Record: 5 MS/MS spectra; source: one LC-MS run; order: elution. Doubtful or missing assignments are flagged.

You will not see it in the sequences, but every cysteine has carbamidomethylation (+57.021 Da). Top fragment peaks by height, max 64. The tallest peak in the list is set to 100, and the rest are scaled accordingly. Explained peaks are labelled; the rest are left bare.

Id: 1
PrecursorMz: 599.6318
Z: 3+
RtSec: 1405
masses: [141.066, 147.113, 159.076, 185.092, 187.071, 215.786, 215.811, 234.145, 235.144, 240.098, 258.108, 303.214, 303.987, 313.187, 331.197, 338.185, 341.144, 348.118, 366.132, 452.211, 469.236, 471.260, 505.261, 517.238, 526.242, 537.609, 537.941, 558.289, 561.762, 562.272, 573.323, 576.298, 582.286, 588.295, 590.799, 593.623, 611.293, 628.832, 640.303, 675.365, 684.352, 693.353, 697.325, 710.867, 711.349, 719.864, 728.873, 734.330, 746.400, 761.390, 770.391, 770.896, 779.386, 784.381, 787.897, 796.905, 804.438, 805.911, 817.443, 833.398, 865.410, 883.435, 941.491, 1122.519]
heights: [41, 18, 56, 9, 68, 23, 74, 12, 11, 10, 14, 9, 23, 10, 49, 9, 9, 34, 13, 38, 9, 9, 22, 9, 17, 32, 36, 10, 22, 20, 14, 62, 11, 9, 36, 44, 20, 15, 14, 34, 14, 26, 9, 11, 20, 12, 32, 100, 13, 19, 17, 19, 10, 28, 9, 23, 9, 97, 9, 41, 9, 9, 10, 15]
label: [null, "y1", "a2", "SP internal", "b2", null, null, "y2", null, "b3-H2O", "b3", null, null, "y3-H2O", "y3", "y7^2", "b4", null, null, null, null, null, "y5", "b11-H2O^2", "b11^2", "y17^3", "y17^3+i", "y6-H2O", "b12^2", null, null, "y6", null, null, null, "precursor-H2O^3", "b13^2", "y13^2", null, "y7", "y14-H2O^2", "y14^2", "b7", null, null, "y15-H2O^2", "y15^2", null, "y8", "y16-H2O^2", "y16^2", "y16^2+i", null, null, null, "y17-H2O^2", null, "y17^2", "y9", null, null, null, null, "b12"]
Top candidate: GEAT[Dehydrated]AERPGEAAVASSPSK [70%]; or GEATAE[Dehydrated]RPGEAAVASSPSK [15%]
Neutral mass: 1795.874 Da

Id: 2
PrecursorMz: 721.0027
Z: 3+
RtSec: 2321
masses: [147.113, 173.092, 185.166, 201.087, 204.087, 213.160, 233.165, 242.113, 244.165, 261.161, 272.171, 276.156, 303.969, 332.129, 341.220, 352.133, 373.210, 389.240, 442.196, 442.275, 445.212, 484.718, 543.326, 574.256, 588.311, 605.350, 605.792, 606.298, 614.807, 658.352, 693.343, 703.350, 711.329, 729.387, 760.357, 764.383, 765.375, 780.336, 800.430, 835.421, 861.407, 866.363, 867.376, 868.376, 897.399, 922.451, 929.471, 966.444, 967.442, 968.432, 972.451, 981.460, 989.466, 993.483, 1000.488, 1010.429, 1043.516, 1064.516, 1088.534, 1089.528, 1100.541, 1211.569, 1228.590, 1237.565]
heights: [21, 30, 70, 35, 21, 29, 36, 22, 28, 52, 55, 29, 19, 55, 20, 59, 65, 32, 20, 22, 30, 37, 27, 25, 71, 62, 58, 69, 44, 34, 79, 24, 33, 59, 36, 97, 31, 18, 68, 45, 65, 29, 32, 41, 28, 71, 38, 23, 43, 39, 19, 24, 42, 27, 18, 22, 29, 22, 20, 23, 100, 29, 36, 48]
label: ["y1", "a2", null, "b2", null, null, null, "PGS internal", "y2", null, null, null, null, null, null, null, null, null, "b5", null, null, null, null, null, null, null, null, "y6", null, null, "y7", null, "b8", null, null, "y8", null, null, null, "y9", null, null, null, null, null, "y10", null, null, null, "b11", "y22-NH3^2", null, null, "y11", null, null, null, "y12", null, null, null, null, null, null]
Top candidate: AEPGSPTAAEGEAASAASSTSSPK [99%]
Mods: none; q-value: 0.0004; Neutral mass: 2159.986 Da

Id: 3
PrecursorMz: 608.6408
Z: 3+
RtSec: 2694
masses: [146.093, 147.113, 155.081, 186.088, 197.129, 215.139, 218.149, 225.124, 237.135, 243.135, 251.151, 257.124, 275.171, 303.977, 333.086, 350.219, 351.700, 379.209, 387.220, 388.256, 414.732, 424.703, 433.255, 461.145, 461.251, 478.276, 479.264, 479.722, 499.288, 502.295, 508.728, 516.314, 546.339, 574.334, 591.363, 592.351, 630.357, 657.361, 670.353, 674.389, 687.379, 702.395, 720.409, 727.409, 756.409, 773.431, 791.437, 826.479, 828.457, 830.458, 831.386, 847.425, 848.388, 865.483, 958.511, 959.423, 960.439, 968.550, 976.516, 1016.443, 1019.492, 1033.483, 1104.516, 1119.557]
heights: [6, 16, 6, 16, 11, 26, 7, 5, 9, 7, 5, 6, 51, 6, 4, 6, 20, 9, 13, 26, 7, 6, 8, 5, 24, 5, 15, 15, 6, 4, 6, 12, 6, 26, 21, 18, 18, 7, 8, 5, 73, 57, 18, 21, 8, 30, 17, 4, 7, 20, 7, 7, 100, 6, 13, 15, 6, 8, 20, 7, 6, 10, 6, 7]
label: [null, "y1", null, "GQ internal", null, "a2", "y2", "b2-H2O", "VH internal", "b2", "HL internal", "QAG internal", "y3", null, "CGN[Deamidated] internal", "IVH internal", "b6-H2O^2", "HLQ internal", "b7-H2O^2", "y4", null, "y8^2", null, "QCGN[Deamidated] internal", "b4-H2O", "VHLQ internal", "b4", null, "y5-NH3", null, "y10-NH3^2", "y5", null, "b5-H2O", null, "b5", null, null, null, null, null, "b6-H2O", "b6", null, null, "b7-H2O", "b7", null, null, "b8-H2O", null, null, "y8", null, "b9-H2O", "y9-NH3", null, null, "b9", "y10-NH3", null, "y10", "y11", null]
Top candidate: EIVHLQAGQCGN[Deamidated]QIGAK [75%]; or EIVHLQAGQ[Deamidated]CGNQIGAK [10%]; or EIVHIQAGQ[Deamidated]CGNQIGAK [10%]
Neutral mass: 1822.901 Da

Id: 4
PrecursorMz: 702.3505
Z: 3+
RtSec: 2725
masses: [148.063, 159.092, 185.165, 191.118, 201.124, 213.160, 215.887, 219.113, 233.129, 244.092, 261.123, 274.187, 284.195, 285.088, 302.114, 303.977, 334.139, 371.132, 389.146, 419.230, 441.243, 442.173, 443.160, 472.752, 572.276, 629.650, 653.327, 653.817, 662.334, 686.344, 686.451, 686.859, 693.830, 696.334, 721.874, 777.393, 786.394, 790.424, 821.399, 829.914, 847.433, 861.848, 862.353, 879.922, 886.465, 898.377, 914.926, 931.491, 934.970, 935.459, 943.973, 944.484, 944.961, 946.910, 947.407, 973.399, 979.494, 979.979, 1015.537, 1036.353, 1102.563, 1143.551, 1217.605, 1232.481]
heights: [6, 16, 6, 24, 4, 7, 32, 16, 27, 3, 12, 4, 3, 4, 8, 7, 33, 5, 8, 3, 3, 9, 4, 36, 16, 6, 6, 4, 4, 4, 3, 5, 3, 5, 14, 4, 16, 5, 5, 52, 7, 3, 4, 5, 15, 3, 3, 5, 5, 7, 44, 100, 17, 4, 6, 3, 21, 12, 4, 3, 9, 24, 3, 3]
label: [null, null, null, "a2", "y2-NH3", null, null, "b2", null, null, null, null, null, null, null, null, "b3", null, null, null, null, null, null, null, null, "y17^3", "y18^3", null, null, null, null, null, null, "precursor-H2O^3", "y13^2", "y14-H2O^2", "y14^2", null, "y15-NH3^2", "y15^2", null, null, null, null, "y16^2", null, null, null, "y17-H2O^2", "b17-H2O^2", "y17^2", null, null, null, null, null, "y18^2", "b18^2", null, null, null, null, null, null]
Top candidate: FADLSEAANRN[Deamidated]NDALRQAK [25%]; or FADLSEAAN[Deamidated]RNNDALRQAK [20%]; or FADLSEAANRNNDALRQ[Deamidated]AK [15%]; or FADLSEAANRNN[Deamidated]DALRQAK [15%]; or none of these [25%]
Neutral mass: 2104.030 Da

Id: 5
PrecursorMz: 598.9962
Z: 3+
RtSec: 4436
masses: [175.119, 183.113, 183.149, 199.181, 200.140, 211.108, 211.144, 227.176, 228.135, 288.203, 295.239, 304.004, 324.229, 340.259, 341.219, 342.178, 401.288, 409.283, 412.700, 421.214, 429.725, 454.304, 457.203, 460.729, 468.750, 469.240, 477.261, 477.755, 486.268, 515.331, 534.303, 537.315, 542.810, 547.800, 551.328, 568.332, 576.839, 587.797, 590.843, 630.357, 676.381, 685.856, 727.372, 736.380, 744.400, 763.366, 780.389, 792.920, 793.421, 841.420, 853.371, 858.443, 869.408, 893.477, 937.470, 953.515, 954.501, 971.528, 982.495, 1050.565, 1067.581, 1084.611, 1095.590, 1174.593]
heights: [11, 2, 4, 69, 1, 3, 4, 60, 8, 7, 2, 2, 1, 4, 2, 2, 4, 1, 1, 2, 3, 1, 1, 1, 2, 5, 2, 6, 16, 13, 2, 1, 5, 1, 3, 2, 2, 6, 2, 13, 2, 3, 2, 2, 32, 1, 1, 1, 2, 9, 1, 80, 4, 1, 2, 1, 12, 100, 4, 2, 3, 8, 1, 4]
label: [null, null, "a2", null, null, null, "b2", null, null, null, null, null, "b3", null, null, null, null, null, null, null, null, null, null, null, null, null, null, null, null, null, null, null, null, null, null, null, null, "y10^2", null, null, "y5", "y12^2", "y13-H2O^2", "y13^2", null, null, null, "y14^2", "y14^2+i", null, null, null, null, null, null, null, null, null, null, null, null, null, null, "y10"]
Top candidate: PLLTPVPASENPFREK [40%]; or none of these [60%]
Neutral mass: 1793.967 Da

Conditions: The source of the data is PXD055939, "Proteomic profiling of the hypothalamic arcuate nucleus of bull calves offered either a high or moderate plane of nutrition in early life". This sample is of Bos taurus origin. Sample details: material: hypothalamic arcuate nucleus. The enzyme used for digestion was trypsin. Mass spectrometer: Q Exactive HF. Fragmentation method: HCD.